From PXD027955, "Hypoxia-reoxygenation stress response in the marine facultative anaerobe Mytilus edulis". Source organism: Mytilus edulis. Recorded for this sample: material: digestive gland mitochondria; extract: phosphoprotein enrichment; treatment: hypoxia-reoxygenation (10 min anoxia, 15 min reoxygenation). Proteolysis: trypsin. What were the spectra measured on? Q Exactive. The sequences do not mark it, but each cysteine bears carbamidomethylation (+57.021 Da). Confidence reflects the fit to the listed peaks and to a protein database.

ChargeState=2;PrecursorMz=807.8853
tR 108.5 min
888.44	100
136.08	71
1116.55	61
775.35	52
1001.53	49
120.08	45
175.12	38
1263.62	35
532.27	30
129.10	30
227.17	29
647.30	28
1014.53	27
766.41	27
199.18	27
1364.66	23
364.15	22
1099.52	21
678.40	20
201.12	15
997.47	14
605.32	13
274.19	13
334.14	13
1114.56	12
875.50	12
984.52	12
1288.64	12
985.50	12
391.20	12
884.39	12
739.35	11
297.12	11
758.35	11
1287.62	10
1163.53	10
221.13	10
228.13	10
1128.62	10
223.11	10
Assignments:
y1 +R	175.12
y2 +V	274.19
y4 +EE	532.27
y5 +D	647.30
y6 +Q	775.35
y7 +L	888.44
y8 +I	1001.53
y9 +D	1116.55
y10 +F	1263.62
y11 +T	1364.66
y9-NH3	1099.52
b3-H2O	334.14
a2	223.11
int IL-CO	199.18
int IL	227.17
int TFD	364.15
imm. F	120.08
imm. Y	136.08
Assignment: YSTFDILQDEEVR (99%)
Modified residues: none
Calculated mass: 1613.7573 Da
Error: -0.8 ppm
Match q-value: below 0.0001
Protein: Glutaredoxin 3 (MEDL_67195, A0A8S3VL83)
Position in protein: 143-155
Species: Mytilus edulis
Precursor neutral mass: 1613.756 Da